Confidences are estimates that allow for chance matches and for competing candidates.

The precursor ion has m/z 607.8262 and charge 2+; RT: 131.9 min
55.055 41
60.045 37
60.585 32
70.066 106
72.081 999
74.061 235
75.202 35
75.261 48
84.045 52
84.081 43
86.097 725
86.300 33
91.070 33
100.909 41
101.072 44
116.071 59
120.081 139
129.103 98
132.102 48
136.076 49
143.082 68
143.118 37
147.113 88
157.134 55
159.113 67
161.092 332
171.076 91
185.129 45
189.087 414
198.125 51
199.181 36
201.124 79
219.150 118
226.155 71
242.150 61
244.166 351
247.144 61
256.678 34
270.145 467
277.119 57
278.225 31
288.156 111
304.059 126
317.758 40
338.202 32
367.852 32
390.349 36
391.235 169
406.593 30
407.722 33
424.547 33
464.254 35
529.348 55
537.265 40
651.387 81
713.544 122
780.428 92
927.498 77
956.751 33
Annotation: y1 +K 147.113, y2 +P 244.166, y3 +F 391.235, y5 +FL 651.387, y6 +E 780.428, y7 +F 927.498, y7^2 464.254, b2 +TS 189.087, b3 +V 288.156, y1-18 129.103, y2-18 226.155, b2-18 171.076, b3-18 270.145, a1 74.061, a2 161.092, VF-28 internal 219.150, VF internal 247.144, FE internal 277.119, immonium S 60.045, immonium P 70.066, immonium V 72.081, immonium E-18 84.045, immonium K-17 84.081, immonium L/I 86.097, immonium F 120.081
Shortlist:
1. TSVFEFLFPK (confidence 0.99)
Modifications: none
Elemental formula: C61H87N11O15
Monoisotopic mass: 1213.6383 Da
Share of listed intensity explained: 75%
Backbone bonds with an ion: 7 of 9
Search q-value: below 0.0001
Protein match: AMP-binding protein (CNAG_06433, J9VYY9)
Protein positions: 90-99
Organism: Cryptococcus neoformans

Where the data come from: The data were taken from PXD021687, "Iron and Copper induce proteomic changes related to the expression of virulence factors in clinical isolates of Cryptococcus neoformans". Sampled organism(s): Cryptococcus neoformans VNI. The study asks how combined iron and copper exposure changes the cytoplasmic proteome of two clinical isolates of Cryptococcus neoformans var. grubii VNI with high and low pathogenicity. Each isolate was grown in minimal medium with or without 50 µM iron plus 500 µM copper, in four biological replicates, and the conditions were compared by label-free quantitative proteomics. Conditions of this sample: strain: clinical isolate 2807 (VNI); material: cytoplasmic protein extract of yeast cells; medium: minimal medium. For digestion, trypsin was used. Acquired on Q Exactive HF.